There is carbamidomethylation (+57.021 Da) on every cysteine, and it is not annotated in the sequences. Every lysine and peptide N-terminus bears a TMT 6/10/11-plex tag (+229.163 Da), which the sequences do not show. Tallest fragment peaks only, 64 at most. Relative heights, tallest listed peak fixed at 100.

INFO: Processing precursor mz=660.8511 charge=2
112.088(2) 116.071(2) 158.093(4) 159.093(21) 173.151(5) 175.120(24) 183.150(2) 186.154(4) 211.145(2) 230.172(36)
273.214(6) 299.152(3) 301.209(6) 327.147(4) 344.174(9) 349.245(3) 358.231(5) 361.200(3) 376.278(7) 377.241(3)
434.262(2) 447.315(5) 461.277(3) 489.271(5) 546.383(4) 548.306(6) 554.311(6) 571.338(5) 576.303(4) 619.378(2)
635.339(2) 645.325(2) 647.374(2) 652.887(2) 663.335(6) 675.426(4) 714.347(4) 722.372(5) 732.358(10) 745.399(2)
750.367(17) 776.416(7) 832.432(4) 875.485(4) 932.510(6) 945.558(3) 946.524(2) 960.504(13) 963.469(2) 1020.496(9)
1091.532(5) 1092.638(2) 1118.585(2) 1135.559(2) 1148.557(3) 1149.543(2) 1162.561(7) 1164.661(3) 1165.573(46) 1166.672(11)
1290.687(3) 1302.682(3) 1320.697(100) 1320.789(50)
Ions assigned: y1 175.120; y2 361.200; y4 571.338; y6 745.399; y7 832.432; y8 963.469; y9 1020.496; b1 301.209; b2 358.231; b3 489.271; b4 576.303; b5 663.335; b6 750.367; b8 960.504; y1-NH3 158.093; y2-NH3 344.174; y4-NH3 554.311; b5-H2O 645.325; b6-H2O 732.358; a1 273.214; a3 461.277; a4 548.306; a5 635.339; a6 722.372; a8 932.510; precursor 1320.697; immonium R-NH3 112.088; immonium W 159.093; intact tag 230.172
Proposed sequence: AGMSSSPLWR (0.99)
Monoisotopic mass: 1319.6859 Da; Bonds covered: 8 of 9; Order not fixed by the main ion series: P7-L8

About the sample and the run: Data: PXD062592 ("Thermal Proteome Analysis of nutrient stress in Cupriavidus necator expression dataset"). Taxonomy: Cupriavidus necator H16. Enzyme used for proteolysis: trypsin. Spectra were acquired on Q Exactive. Charge deconvolution was applied to those fragments whose charge was readable.